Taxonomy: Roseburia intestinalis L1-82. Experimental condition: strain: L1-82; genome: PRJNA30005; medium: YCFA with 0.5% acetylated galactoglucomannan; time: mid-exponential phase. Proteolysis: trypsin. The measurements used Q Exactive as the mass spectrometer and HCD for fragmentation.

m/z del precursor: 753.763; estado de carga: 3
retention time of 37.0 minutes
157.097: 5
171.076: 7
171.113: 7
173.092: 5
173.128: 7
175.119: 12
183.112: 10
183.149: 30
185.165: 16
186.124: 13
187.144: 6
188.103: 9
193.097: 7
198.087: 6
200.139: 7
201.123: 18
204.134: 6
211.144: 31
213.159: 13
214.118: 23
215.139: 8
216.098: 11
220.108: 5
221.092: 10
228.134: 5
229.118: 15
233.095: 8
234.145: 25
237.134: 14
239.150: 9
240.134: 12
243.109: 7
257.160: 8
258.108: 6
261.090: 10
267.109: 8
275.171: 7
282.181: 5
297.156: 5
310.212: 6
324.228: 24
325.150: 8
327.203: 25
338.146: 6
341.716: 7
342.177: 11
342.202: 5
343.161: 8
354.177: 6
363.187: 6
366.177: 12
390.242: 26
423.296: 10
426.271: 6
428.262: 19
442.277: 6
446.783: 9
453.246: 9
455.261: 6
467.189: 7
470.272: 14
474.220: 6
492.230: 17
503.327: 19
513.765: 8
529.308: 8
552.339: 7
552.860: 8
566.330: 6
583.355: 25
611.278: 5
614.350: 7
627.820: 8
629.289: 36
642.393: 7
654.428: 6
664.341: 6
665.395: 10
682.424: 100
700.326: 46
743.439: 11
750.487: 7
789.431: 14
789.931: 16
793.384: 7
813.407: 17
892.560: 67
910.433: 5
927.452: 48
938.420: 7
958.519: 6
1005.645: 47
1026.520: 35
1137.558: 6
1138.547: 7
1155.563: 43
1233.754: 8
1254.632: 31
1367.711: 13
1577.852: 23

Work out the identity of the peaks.
234.145 y2, 363.187 y3, 492.230 y4, 629.289 y5, 700.326 y6, 813.407 y7, 927.452 y8, 1026.520 y9, 513.765 y9 2+, 1155.563 y10, 1254.632 y11, 627.820 y11 2+, 1367.711 y12, 1577.852 y14, 789.431 y14 2+, 257.160 b2, 470.272 b4, 583.355 b5, 682.424 b6, 341.716 b6 2+, 390.242 b7 2+, 892.560 b8, 446.783 b8 2+, 1005.645 b9, 503.327 b9 2+, 552.860 b10 2+, 1233.754 b11, 173.092 y3-H2O 2+, 474.220 y4-H2O, 611.278 y5-H2O, 910.433 y8-NH3, 1137.558 y10-H2O, 1138.547 y10-NH3, 239.150 b2-H2O, 240.134 b2-NH3, 354.177 b3-NH3, 453.246 b4-NH3, 566.330 b5-NH3, 665.395 b6-NH3, 442.277 a4, 654.428 a6, 183.149 internal PI-CO, 185.165 internal VI-CO, 186.124 internal NV-CO, 200.139 internal NI-CO, 201.123 internal VE-CO, 211.144 internal PI, 213.159 internal VI, 214.118 internal NV, 228.134 internal NI, 229.118 internal VE, 243.109 internal QN, 267.109 internal HE, 310.212 internal IVP, 324.228 internal PIL, 325.150 internal EVN-H2O, 327.203 internal NVI, 338.146 internal AHE, 342.177 internal QNV, 342.202 internal LVE, 343.161 internal EVN, 423.296 internal IVPI, 426.271 internal NVIV, 455.261 internal QNVI, 467.189 internal AHEE, 552.339 internal PILVE, 789.931 y14 2+ iso1

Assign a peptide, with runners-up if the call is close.
KQNVIVPILVEVNIAHEESK (prob. 99%)

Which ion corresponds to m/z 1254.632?
m/z 1254.632: y11, the last 11 residues (VEVNIAHEESK), charge 1+.

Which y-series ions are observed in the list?
y2, y3, y4, y5, y6, y7, y8, y9, y10, y11, y12 and y14.

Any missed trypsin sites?
The count is 1, after K1.